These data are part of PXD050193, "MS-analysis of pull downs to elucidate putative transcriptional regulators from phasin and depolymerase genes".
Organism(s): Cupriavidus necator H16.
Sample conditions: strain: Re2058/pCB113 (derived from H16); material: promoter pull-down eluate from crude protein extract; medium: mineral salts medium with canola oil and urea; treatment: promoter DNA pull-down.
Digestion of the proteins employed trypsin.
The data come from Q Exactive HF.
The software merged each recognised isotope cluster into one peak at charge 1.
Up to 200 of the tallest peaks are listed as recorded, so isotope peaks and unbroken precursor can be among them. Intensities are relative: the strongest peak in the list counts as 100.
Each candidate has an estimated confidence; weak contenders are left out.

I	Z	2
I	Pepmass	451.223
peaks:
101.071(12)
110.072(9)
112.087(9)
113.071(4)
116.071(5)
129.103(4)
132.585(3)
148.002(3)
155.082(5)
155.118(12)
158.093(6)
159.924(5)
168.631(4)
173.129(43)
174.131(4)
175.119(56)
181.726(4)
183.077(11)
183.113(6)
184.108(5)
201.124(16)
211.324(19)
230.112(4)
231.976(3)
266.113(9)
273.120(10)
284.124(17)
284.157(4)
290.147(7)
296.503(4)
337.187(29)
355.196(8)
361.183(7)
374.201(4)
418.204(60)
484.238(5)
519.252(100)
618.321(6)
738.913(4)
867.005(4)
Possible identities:
1. (pyro)-QATVTGADR [confident, 99%]
Modifications: cyclisation to pyroglutamate on the N-terminus; Monoisotopic mass: 900.4301 Da; Intensity explained: 74%; Cleavages seen: 7 of 8; Species: Cupriavidus necator; Measured neutral mass: 900.431 Da; Stretches of unproven order: Q1-A2
Marked peaks:
Imm-Q 101.071
Imm-R-NH3 112.087
a2+ 155.082
y1-NH3+ 158.093
TV-CO internal 173.129
TV-CO internal isotope 174.131
y1+ 175.119
b2+ 183.077
TV-H2O internal 183.113
TV internal 201.124
TGA internal 230.112
b3-H2O+ 266.113
y2-NH3+ 273.120
b3+ 284.124
y2+ 290.147
y3+ 361.183
y4+ 418.204
b5+ 484.238
y5+ 519.252
y6+ 618.321